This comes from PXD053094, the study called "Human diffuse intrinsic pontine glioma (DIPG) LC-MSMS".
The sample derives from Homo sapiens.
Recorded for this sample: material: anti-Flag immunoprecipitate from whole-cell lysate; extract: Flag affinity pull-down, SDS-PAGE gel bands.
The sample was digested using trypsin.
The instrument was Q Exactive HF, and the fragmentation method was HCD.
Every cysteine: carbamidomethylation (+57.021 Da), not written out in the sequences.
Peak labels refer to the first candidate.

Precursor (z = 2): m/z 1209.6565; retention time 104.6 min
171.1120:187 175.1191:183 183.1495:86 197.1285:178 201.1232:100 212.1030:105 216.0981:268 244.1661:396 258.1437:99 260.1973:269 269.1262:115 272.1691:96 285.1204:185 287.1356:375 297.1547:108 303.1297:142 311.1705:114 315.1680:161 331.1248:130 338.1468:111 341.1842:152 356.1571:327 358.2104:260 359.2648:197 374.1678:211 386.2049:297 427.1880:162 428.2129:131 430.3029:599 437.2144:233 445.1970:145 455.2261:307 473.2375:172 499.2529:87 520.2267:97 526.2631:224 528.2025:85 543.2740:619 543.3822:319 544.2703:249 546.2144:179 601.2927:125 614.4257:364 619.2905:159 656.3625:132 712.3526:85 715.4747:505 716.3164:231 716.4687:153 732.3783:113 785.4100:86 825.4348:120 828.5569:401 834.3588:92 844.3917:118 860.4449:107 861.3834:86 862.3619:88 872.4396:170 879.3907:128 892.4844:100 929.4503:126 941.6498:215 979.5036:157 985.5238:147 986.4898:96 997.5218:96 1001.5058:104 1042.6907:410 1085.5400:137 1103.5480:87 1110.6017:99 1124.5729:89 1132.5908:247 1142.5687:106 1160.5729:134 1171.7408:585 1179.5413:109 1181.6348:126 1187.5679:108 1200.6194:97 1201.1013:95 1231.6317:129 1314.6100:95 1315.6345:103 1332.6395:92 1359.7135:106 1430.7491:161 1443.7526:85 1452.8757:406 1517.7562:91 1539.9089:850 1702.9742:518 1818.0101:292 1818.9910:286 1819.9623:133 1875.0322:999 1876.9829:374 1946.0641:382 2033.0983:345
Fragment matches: y(2) +IK 260.1973, y(3) +V 359.2648, y(4) +A 430.3029, y(5) +I 543.3822, y(6) +A 614.4257, y(7) +T 715.4747, y(8) +L 828.5569, y(9) +L 941.6498, y(10) +T 1042.6907, y(11) +E 1171.7408, y(14) +D[Dehydrated]AI 1452.8757, y(15) +S 1539.9089, y(16) +Y 1702.9742, y(17) +D 1818.0101, y(18) +G 1875.0322, y(19) +A 1946.0641, y(20) +S 2033.0983, y(23)^2 +SGA 1124.5729, b(2) +AV 171.1120, b(3) +S 258.1437, b(4) +G 315.1680, b(5) +A 386.2049, b(6) +S 473.2375, b(7) +A 544.2703, b(8) +G 601.2927, b(9) +D 716.3164, b(10) +Y 879.3907, b(4)-18 297.1547, b(6)-18 455.2261, b(7)-18 526.2631, b(10)-18 861.3834, a(5) 358.2104, precursor-18^2 1200.6194, internal SGA 216.0981, internal GASA 287.1356, internal SGAS 303.1297, internal SAGD 331.1248
Candidate sequences:
1. AVSGASAGDYSD[Dehydrated]AIETLLTAIAVIK, probability 0.85
Mods: dehydration on D12; Theoretical neutral mass: 2417.2690 Da; Precursor mass error: +12.2 ppm